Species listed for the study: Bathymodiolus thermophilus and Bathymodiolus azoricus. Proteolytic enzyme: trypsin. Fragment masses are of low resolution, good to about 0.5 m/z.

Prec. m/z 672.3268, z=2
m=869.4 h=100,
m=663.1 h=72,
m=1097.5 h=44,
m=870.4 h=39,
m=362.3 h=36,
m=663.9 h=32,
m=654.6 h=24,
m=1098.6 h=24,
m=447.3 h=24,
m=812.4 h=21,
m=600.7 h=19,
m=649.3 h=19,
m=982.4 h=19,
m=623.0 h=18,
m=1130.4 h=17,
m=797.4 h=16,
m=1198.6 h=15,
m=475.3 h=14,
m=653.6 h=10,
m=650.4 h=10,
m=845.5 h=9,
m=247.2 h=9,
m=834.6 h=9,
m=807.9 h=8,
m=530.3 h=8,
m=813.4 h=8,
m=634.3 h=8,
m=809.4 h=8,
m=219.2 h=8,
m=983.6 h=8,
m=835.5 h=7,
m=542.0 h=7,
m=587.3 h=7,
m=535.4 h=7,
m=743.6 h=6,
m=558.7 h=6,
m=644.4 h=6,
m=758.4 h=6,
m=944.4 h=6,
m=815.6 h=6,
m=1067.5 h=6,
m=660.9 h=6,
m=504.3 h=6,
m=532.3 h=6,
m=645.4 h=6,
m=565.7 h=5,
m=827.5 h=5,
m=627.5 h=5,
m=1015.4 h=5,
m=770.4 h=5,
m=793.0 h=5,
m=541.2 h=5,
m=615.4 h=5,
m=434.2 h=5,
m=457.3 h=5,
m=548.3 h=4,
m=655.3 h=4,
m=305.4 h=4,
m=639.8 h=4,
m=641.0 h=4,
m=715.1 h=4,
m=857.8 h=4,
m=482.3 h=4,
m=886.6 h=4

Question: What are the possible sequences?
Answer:
1) VFDIGYNTEGTK	firm

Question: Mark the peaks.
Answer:
  434.2 y4
  535.4 y5
  649.3 y6
  812.4 y7
  869.4 y8
  982.4 y9
  1097.5 y10
  623.0 y11^2
  247.2 b2
  362.3 b3
  475.3 b4
  532.3 b5
  809.4 b7
  457.3 b4-18
  219.2 a2
  447.3 a4
  504.3 a5
  663.1 precursor-18^2
  650.4 y6 M+1
  813.4 y7 M+1
  870.4 y8 M+1
  983.6 y9 M+1
  1098.6 y10 M+1

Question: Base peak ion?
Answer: The peak at m/z 869.4 is assigned to y8, which represents the last 8 residues (GYNTEGTK), charge 1+.

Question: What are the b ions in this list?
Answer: b2, b3, b4, b5 and b7.